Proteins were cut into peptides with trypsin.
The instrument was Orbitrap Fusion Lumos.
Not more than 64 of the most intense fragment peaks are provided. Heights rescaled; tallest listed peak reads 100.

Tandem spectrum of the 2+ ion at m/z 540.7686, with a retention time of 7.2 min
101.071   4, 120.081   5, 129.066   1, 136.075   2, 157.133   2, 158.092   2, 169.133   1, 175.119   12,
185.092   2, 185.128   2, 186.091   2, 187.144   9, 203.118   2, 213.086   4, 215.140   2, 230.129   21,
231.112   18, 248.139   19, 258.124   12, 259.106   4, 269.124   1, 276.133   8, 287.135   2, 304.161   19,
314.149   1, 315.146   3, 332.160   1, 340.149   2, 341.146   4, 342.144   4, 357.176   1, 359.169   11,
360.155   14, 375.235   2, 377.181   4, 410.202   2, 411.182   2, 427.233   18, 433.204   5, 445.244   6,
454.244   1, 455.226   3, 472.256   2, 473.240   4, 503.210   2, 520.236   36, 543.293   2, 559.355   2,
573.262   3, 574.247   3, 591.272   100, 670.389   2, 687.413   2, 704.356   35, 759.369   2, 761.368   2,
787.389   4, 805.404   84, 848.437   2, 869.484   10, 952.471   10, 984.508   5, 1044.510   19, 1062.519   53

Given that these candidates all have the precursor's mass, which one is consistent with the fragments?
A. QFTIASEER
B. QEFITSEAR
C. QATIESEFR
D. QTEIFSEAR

Which one? A, QFTIASEER.

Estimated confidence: 0.99
Peaks accounted for:
- 591.272: y5
- 805.404: y7
- 520.236: y4
- 704.356: y6
- 304.161: y2
- 248.139: a2
- 360.155: b3-NH3
- 258.124: b2-H2O
- 175.119: y1
- 359.169: b3-H2O
- 952.471: y8
- 187.144: int. TI-CO
- 276.133: b2
- 120.081: Imm-F
- 433.204: y3
- 787.389: y7-H2O
- 259.106: b2-NH3
- 101.071: a1
- 377.181: b3
- 473.240: b4-NH3
- 573.262: y5-H2O
- 574.247: y5-NH3
- 215.140: int. TI
- 287.135: y2-NH3
- 759.369: b7-H2O
- 503.210: y4-NH3
- 543.293: b5-H2O
- 158.092: y1-NH3
- 472.256: b4-H2O
- 157.133: int. IA-CO
- 185.128: int. IA